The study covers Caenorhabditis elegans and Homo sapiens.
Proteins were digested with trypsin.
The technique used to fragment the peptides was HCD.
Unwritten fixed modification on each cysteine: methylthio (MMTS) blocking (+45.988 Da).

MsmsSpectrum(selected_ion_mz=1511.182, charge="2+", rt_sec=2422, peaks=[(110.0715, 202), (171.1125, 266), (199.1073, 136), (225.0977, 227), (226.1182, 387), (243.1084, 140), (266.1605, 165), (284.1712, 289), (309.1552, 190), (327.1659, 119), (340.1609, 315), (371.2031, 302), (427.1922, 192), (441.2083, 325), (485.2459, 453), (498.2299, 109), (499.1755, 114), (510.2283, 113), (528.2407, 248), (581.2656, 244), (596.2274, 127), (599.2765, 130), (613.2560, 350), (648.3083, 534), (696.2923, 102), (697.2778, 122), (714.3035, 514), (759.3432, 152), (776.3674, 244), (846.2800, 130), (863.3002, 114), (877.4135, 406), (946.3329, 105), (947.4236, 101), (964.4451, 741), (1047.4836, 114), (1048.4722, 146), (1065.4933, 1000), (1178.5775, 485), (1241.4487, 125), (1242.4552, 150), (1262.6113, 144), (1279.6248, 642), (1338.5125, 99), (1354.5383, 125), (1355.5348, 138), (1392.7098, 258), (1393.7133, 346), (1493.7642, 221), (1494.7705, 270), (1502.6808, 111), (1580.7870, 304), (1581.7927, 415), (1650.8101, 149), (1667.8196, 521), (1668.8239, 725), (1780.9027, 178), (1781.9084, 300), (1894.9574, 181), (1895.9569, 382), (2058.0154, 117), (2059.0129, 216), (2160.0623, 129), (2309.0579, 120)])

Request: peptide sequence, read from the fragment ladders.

With m/z 1511.182 and charge 2+, the precursor has a neutral mass of 3020.349 Da.

y series, read from the C-terminus, starting from water plus a proton (19.018):
y2 284.1712: +265.1534 = a gap that fits H + K (order open)
y3 371.2031: +87.0319 = S
y4 485.2459: +114.0428 = N
y5 648.3083: +163.0624 = Y
y6 776.3674: +128.0591 = Q
y7 877.4135: +101.0461 = T
y8 964.4451: +87.0316 = S
y9 1065.4933: +101.0482 = T
y10 1178.5775: +113.0842 = L/I
y11 1279.6248: +101.0473 = T
y12 1392.7098: +113.0850 = L/I
y13 1493.7642: +101.0544 = T
y14 1580.7870: +87.0228 = S
y15 1667.8196: +87.0326 = S
y16 1780.9027: +113.0831 = L/I
y17 1894.9574: +114.0547 = N
y18 2058.0154: +163.0580 = Y
Going from the last y ion to the whole peptide (MH+): 963.34 = a gap, left open

In the b series, reading runs from the N-terminus and begins at a proton (1.007):
b2 199.1073: +198.1000 = a gap that fits P + T (order open)
b3 327.1659: +128.0586 = Q
b4 441.2083: +114.0424 = N
b5 528.2407: +87.0324 = S
b6 599.2765: +71.0358 = A
b7 714.3035: +115.0270 = D
b8 863.3002: +148.9967 = C(+45.99)
b(n) 1241.4487: +378.1485 = a gap, left open
b(n) 1354.5383: +113.0896 = L/I

Given the precursor mass, the b ion at 863.3002 and the y ion at 2058.0154 break bonds that are 101.05 apart: T

Reading, N- to C-terminus: [gap 198.1000]QNSADCTYNLSSTLTLTSTQYNS[gap 265.1534] (unresolved stretches are given as masses). Read L as L or I.

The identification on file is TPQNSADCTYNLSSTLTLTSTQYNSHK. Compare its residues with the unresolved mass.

The gap of 198.1000 is TP, calculated 198.100.
The gap of 265.1534 is HK, calculated 265.154.
Calculated mass 3020.349 Da; observed 3020.349 Da.

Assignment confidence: very high, 99%
Marked peaks:
m/z 110.0715: imm H
m/z 171.1125: a2
m/z 199.1073: b2
m/z 225.0977: int. SH
m/z 226.1182: int. PQ
m/z 243.1084: int. QN
m/z 266.1605: y2-18
m/z 284.1712: y2
m/z 309.1552: b3-18
m/z 327.1659: b3
m/z 340.1609: int. PQN
m/z 371.2031: y3
m/z 427.1922: int. PQNS
m/z 441.2083: b4
m/z 485.2459: y4
m/z 498.2299: int. PQNSA
m/z 510.2283: b5-18
m/z 528.2407: b5
m/z 581.2656: b6-18
m/z 599.2765: b6
m/z 613.2560: int. PQNSAD
m/z 648.3083: y5
m/z 696.2923: b7-18
m/z 697.2778: b7-17
m/z 714.3035: b7
m/z 759.3432: y6-17
m/z 776.3674: y6
m/z 846.2800: b8-17
m/z 863.3002: b8
m/z 877.4135: y7
m/z 946.3329: b9-18
m/z 947.4236: y8-17
m/z 964.4451: y8
m/z 1047.4836: y9-18
m/z 1048.4722: y9-17
m/z 1065.4933: y9
m/z 1178.5775: y10
m/z 1241.4487: b11
m/z 1242.4552: b11 13C
m/z 1279.6248: y11
m/z 1354.5383: b12
m/z 1355.5348: b12 13C
m/z 1392.7098: y12
m/z 1393.7133: y12 13C
m/z 1493.7642: y13
m/z 1494.7705: y13 13C
m/z 1580.7870: y14
m/z 1581.7927: y14 13C
m/z 1667.8196: y15
m/z 1668.8239: y15 13C
m/z 1780.9027: y16
m/z 1781.9084: y16 13C
m/z 1894.9574: y17
m/z 1895.9569: y17 13C
m/z 2058.0154: y18
m/z 2059.0129: y18 13C